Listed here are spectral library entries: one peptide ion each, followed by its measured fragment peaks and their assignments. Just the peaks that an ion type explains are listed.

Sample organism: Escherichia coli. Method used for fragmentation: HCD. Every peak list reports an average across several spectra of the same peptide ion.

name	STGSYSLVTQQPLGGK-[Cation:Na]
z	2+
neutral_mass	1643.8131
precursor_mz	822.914
101.071   27 <imm. Q>
136.076   84 <imm. Y>
145.061   17 <internal-GS>
161.092   49 <a2>
171.077   38 <b2-H2O>
189.087   60 <b2>
228.098   59 <b3-H2O>
246.109   22 <b3>
315.130   37 <b4-H2O>
333.141   24 <b4>
493.276   34 <y5>
621.333   16 <y6>
749.390   19 <y7>
850.439   75 <y8>
949.509   73 <y9>
1062.593   45 <y10>
1149.624   100 <y11>
1312.686   38 <y12>
1456.741   34 <y14>
Chance of being right: 99%

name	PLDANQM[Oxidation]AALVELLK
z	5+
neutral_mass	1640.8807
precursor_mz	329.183
129.102   30 <y1-H2O>
130.086   26 <y1-NH3>
147.113   69 <y1>
183.149   100 <a2>
211.144   51 <b2>
260.197   49 <y2>
301.114   22 <internal-DAN>
326.171   84 <b3>
373.280   27 <y3>
397.207   40 <b4>
502.324   29 <y4>
511.249   23 <b5>
601.394   19 <y5>
785.516   19 <y7>
856.548   35 <y8>
928.425   18 <b9>
939.581   20 <y9-CH4SO>
1003.591   16 <y9>
1431.742   18 <y13>
Chance of being right: 99%